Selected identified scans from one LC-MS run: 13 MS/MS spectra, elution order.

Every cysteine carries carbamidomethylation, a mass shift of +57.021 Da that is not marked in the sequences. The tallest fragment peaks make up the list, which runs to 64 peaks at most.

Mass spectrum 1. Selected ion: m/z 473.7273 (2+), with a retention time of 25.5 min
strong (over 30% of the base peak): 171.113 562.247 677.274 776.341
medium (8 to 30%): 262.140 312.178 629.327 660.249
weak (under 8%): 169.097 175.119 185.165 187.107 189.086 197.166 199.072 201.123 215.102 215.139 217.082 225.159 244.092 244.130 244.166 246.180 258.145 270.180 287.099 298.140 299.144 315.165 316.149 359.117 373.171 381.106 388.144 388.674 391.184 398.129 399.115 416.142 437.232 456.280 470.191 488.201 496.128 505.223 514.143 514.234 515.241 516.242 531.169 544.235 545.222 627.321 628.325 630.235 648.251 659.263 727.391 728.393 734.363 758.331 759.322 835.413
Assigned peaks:
171.113,b2
187.107,VD-CO internal
215.102,VD internal
244.092,NE internal
244.130,y2-H2O
262.140,y2
270.180,b3
287.099,DGN internal
359.117,NED internal
373.171,y3-H2O
388.674,y7++
391.184,y3
416.142,DGNE internal
488.201,y4-NH3
505.223,y4
544.235,y5-H2O
545.222,y5-NH3
562.247,y5
659.263,y6-H2O
660.249,y6-NH3
677.274,y6
758.331,y7-H2O
759.322,y7-NH3
776.341,y7
Interpretation: GIVDGNEDK (confidence 99%)
Modifications: none | Formula: C38H63N11O17 | Calculated monoisotopic mass: 945.4403 Da | Error: -0.3 ppm

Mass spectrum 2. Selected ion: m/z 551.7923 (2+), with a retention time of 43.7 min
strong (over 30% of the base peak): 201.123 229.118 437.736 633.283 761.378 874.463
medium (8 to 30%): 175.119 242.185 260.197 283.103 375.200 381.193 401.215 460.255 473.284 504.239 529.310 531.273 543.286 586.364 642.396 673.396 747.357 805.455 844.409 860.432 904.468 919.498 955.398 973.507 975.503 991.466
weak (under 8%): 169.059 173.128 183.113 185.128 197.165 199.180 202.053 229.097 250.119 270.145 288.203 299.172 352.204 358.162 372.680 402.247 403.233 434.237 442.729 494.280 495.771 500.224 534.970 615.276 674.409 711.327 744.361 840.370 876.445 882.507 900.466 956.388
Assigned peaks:
175.119,y1
201.123,a2
229.118,b2
242.185,IK internal
372.680,y6-NH3++
375.200,y3
381.193,y6++
437.736,y7++
494.280,y8++
504.239,y4
615.276,y5-H2O
633.283,y5
761.378,y6
874.463,y7
Interpretation: DIIKEEAER (confidence 99%)
Modifications: none | Formula: C46H79N13O18 | Calculated monoisotopic mass: 1101.5666 Da | Error: +3.1 ppm

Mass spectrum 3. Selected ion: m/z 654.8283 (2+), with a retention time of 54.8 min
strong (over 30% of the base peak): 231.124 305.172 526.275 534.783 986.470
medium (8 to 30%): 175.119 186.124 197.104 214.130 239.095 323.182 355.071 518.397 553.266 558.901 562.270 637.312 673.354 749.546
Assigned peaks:
186.124,b2
305.172,b3-H2O
323.182,b3
553.266,y9-H2O++
562.270,y9++
673.354,y5
986.470,y8
Interpretation: GKHPESPWGWK (confidence 90%)
Modifications: none | Formula: C62H85N17O15 | Calculated monoisotopic mass: 1307.6411 Da | Error: +0.7 ppm

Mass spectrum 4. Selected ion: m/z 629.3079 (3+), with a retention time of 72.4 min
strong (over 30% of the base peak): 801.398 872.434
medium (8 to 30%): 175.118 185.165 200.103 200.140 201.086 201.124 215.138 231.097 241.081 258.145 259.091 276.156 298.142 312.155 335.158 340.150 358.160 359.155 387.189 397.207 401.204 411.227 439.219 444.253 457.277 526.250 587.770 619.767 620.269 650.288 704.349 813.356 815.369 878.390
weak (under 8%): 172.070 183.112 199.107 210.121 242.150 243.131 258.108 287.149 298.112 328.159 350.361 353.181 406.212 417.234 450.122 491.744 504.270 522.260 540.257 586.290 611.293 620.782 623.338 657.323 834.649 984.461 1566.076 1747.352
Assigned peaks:
183.112,VT-H2O internal
200.103,QA internal
201.086,AE internal
201.124,VT internal
231.097,a2
241.081,b2-H2O
258.108,EQ internal
258.145,y2-H2O
259.091,b2
276.156,y2
298.142,PAE internal
328.159,QAQ internal
340.150,b3-H2O
358.160,b3
359.155,TEQ internal
387.189,y3-H2O
397.207,PAEV internal
401.204,y7++
439.219,b4-H2O
491.744,y9-H2O++
504.270,y4
526.250,PAEVE internal
540.257,b5-H2O
586.290,y16+++
704.349,y6
801.398,y7
815.369,b7
872.434,y8
Interpretation: EEVVTEQAQAPAEVEEK (confidence 99%)
Modifications: none | Formula: C79H128N20O33 | Calculated monoisotopic mass: 1884.8953 Da | Error: +3.5 ppm

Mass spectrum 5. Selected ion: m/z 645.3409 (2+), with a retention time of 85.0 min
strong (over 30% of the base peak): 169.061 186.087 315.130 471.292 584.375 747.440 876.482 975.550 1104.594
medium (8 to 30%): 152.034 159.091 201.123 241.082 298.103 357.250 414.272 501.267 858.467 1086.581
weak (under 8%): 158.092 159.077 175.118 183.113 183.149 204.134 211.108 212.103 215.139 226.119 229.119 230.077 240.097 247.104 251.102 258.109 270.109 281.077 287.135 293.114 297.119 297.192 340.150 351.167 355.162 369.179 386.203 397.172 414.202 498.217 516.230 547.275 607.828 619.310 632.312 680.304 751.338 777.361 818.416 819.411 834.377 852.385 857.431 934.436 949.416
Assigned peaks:
158.092,a2
169.061,b2-NH3
186.087,b2
201.123,EV-CO internal
211.108,EV-H2O internal
212.103,GGP internal
229.119,EV internal
240.097,QE-H2O internal
258.109,QE internal
287.135,a3
293.114,EY internal
297.119,b3-H2O
298.103,b3-NH3
315.130,b3
357.250,y3
386.203,a4
397.172,b4-NH3
414.202,b4
414.272,y4
471.292,y5
584.375,y6
607.828,y11-H2O++
747.440,y7
858.467,y8-H2O
876.482,y8
975.550,y9
1086.581,y10-H2O
1104.594,y10
Interpretation: GQEVEYLGGPIK (confidence 99%)
Modifications: none | Formula: C58H92N14O19 | Calculated monoisotopic mass: 1288.6663 Da | Error: +0.7 ppm

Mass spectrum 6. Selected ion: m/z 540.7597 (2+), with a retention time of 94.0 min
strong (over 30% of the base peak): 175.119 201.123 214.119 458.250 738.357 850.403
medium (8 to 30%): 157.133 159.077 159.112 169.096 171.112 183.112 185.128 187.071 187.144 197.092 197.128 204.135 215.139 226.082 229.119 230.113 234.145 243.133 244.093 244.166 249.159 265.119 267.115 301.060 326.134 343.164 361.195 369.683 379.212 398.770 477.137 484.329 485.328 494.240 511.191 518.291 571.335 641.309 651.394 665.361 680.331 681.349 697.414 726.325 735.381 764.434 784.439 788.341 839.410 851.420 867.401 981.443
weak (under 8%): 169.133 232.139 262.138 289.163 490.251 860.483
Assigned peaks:
175.119,y1
197.092,b2-NH3
214.119,b2
232.139,y2
326.134,b3-NH3
343.164,b3
369.683,y6++
379.212,y3
494.240,y4
641.309,y5
738.357,y6
867.401,y7
981.443,y8
Interpretation: VNEPFDFGR (confidence 99%)
Modifications: none | Formula: C49H69N13O15 | Calculated monoisotopic mass: 1079.5036 Da | Error: +1.1 ppm

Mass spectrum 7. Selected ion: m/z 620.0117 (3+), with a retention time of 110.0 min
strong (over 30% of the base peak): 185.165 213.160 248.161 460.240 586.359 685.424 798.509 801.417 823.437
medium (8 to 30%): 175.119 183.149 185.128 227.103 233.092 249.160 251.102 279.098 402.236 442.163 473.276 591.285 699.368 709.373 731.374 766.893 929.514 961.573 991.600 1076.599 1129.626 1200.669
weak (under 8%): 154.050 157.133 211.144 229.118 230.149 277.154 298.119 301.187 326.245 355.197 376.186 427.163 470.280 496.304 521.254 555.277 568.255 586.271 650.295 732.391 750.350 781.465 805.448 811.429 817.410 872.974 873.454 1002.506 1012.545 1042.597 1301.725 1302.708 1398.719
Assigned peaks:
157.133,LA-CO internal
183.149,PI-CO internal
185.128,LA internal
185.165,a2
211.144,PI internal
213.160,b2
230.149,y2-H2O
248.161,y2
326.245,b3
460.240,y4
470.280,KPIM internal
591.285,y5
731.374,y13++
766.893,y14++
801.417,y7
823.437,y15++
872.974,y16++
929.514,b9
1042.597,y9
1129.626,y10
1200.669,y11
1301.725,y12
Interpretation: IVLACTASIKPIMPDTK (confidence 99%)
Modifications: only the fixed ones | Formula: C82H144N20O24S2 | Calculated monoisotopic mass: 1857.0104 Da | Error: +1.6 ppm

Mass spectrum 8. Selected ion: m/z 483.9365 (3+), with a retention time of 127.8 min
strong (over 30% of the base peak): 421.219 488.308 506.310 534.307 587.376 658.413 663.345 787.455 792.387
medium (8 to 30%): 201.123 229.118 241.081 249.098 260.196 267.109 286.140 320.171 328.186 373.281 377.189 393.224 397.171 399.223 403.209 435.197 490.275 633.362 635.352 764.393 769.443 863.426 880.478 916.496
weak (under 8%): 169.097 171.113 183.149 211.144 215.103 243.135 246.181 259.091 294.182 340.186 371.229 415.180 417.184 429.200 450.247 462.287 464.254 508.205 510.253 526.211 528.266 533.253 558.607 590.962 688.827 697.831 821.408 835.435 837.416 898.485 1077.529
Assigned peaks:
171.113,AV internal
201.123,DL-CO internal
215.103,VD internal
229.118,DL internal
241.081,EE-H2O internal
243.135,LE internal
259.091,EE internal
260.196,y2
286.140,AVD internal
320.171,b2
328.186,VDL internal
373.281,y3
393.224,a3
399.223,AVDL internal
403.209,b3-H2O
415.180,EAVD internal
421.219,b3
429.200,EEAV internal
488.308,y4
506.310,a4
534.307,b4
587.376,y5
635.352,a5
658.413,y6
663.345,b5
764.393,a6
769.443,y7-H2O
787.455,y7
792.387,b6
835.435,a7
863.426,b7
898.485,y8-H2O
916.496,y8
1077.529,b9
Interpretation: RYTLEEAVDLLK (confidence 99%)
Modifications: none | Formula: C65H108N16O21 | Calculated monoisotopic mass: 1448.7875 Da | Error: +0.1 ppm

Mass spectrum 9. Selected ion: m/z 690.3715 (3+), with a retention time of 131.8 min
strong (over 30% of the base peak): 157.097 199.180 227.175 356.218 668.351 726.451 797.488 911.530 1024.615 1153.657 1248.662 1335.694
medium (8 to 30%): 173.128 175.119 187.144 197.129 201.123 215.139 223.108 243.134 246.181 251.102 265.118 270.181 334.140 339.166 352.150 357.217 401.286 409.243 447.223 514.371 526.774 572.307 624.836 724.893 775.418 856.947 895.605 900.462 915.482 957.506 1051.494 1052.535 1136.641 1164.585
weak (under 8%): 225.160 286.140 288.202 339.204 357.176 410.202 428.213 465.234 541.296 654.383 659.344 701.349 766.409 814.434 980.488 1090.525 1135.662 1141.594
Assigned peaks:
157.097,b2
246.181,y2
270.181,b3
334.140,SYT-H2O internal
339.204,b4-H2O
352.150,SYT internal
357.217,b4
409.243,y3
465.234,LSYT internal
526.774,y8++
572.307,y4
624.836,y10++
659.344,y11-H2O++
668.351,y11++
701.349,y5
724.893,y12++
766.409,y13-H2O++
775.418,y13++
814.434,y6
856.947,y14++
900.462,y15++
915.482,y7
1052.535,y8
1248.662,y10
1335.694,y11
Interpretation: GVLSYTISPVHTIEYYVK (confidence 99%)
Modifications: none | Formula: C98H149N21O28 | Calculated monoisotopic mass: 2068.0881 Da | Error: +2.2 ppm
Apparently also in the isolation window: LIELNAPDIIIR/2 at m/z 690.42, with y1 175.119, b2 227.175, y2 288.202, b3 356.218, y3 401.286, y4 514.371, b6 654.383, y6 726.451, y7 797.488, y8 911.530, y9 1024.615, y10 1153.657

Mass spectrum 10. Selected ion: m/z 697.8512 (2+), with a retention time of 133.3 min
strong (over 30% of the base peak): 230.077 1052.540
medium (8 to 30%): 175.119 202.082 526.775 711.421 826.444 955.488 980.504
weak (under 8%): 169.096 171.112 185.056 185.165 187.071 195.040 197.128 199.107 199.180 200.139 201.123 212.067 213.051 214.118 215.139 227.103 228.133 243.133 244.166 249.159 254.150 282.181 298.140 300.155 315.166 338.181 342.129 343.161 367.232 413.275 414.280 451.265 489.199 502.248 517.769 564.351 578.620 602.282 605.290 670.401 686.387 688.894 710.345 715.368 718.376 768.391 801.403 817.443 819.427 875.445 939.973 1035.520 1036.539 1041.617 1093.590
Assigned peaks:
175.119,y1
199.107,PE-CO internal
200.139,NI-CO internal
202.082,a2
212.067,b2-H2O
213.051,b2-NH3
227.103,PE internal
228.133,NI internal
230.077,b2
315.166,a3
338.181,y2
342.129,PED internal
343.161,b3
451.265,y3
489.199,PEDF internal
517.769,y8-H2O++
526.775,y8++
564.351,y4
602.282,PEDFL internal
711.421,y5
715.368,PEDFLI internal
826.444,y6
955.488,y7
1035.520,y8-NH3
1052.540,y8
Interpretation: DNIPEDFLIYR (confidence 99%)
Modifications: none | Formula: C64H95N15O20 | Calculated monoisotopic mass: 1393.6878 Da | Error: +0.0 ppm

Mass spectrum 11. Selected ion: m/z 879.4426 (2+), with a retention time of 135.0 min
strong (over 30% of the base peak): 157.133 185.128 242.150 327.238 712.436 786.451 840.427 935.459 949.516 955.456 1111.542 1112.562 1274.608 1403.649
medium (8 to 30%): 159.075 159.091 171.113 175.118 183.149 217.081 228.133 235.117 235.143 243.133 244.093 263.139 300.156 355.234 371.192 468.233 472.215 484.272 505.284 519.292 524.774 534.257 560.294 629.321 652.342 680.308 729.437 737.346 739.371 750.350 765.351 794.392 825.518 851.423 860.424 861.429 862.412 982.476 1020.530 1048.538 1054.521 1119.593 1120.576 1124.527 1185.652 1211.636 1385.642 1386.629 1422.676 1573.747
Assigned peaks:
157.133,a2
171.113,LG internal
185.128,b2
217.081,DT internal
242.150,b3
243.133,IE internal
300.156,GIE internal
327.238,a4
355.234,b4
484.272,b5
505.284,y4
652.342,y5
750.350,y13-NH3++
840.427,y7
955.456,y8
1054.521,y9
1111.542,y10
1274.608,y11
1385.642,y12-H2O
1386.629,y12-NH3
1403.649,y12
1573.747,y14
Interpretation: ALGIEYGVDTSFNMLK (confidence 99%)
Modifications: none | Formula: C79H124N18O25S | Calculated monoisotopic mass: 1756.8706 Da | Error: +0.0 ppm

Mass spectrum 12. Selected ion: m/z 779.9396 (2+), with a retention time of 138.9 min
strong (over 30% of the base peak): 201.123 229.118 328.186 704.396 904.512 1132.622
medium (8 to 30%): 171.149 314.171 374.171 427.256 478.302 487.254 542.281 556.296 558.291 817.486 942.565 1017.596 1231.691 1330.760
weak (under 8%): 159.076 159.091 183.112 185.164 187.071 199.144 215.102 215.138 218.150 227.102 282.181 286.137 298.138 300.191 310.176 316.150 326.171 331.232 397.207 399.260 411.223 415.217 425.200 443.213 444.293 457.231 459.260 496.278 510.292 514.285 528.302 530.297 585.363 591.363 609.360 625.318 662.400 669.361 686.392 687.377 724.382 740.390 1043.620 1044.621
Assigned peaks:
171.149,VV-CO internal
199.144,VV internal
201.123,a2
215.102,VD internal
218.150,y2
227.102,PE internal
229.118,b2
298.138,DIS-H2O internal
300.191,a3
310.176,b3-H2O
314.171,VVD internal
316.150,DIS internal
328.186,b3
331.232,y3
374.171,PEF internal
399.260,a4
415.217,VDIS internal
427.256,b4
443.213,EVVD internal
478.302,y4
487.254,IPEF internal
514.285,a5
542.281,b5
558.291,PEFLA internal
686.392,y6-H2O
704.396,y6
724.382,b7-H2O
817.486,y7
904.512,y8
1017.596,y9
1132.622,y10
1231.691,y11
1330.760,y12
Interpretation: VEVVDISIPEFLAK (confidence 99%)
Modifications: none | Formula: C73H119N15O22 | Calculated monoisotopic mass: 1557.8654 Da | Error: -0.5 ppm

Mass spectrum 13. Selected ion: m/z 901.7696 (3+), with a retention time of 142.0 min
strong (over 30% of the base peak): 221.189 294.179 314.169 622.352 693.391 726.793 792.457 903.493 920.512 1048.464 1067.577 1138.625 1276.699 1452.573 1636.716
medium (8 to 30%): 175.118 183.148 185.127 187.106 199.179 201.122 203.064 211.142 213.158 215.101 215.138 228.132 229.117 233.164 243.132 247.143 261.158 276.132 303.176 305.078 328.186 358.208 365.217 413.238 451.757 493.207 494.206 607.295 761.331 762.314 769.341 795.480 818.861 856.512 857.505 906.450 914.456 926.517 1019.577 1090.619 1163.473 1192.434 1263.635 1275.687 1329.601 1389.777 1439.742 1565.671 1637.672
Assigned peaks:
185.127,IA internal
187.106,VD-CO internal
201.122,SL internal
203.064,DS internal
215.101,VD internal
228.132,QV internal
229.117,EV internal
233.164,a2
261.158,b2
276.132,FQ internal
294.179,y2
365.217,y3
451.757,y9-H2O++
622.352,y6
693.391,y7
726.793,b13++
792.457,y8
818.861,b15++
903.493,y9-NH3
920.512,y9
1048.464,b9
1067.577,y10
1138.625,y11
1163.473,b10
1452.573,b13
1565.671,b14
1636.716,b15
Interpretation: LFDGSYHEVDSSDIAFQVAGSLAFK (confidence 90%)
Modifications: none | Formula: C123H179N29O40 | Calculated monoisotopic mass: 2702.2864 Da | Error: +0.2 ppm

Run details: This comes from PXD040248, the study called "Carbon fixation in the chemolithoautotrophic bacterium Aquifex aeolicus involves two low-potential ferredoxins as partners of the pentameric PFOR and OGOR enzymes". The sample originates from Aquifex aeolicus. Experimental condition: strain: VF5; material: cells; medium: SME mineral medium with thiosulfate under H2/CO2; time: late exponential phase; extract: total protein extract (5% SDS), S-Trap digestion. The protein sample was treated with trypsin for digestion. The instrument was Q Exactive, and the fragmentation method was HCD.